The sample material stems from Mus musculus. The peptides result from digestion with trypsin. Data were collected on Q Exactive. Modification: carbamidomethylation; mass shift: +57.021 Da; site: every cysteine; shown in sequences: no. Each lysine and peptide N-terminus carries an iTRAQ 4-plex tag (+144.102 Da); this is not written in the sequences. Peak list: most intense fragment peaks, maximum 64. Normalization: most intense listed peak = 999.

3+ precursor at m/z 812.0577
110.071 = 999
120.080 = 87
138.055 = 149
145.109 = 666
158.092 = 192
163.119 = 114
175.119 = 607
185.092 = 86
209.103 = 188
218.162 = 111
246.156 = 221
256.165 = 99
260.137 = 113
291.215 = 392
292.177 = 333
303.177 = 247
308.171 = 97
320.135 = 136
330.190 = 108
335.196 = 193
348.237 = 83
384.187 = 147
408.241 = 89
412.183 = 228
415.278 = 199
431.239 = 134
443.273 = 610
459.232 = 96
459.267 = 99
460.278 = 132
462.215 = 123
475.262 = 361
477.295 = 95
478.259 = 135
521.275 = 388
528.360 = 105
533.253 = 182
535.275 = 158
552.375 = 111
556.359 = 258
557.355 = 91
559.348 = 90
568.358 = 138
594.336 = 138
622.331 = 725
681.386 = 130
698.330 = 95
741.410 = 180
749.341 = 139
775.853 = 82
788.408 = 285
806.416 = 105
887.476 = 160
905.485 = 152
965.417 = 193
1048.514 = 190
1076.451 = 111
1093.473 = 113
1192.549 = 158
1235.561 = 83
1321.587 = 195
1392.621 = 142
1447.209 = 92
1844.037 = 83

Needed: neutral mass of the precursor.
2433.151 Da, where the mass equals 3 times (m/z − 1.00728).

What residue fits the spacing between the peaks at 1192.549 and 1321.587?
Gap: 129.038 | Match: glutamate (E) | Residue mass: 129.043

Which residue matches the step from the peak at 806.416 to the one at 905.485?
Peak-to-peak difference 99.069; matches valine (V), residue mass 99.068.

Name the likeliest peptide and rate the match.
TTQFPSVHAEVQSEETSEGAR
Chance of being right: 0.99

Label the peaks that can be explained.
110.071 imm. H
120.080 imm. F
145.109 cleaved tag
158.092 y1-17
175.119 y1
185.092 internal PS
209.103 internal HA
218.162 a1
246.156 b1
303.177 y3
308.171 internal VHA
475.262 b3
594.336 a4
622.331 b4
749.341 y7
788.408 b6-18
806.416 b6
887.476 b7-18
905.485 b7
965.417 y9
1076.451 y10-17
1093.473 y10
1192.549 y11
1321.587 y12
1392.621 y13

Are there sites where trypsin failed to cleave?
Zero missed sites.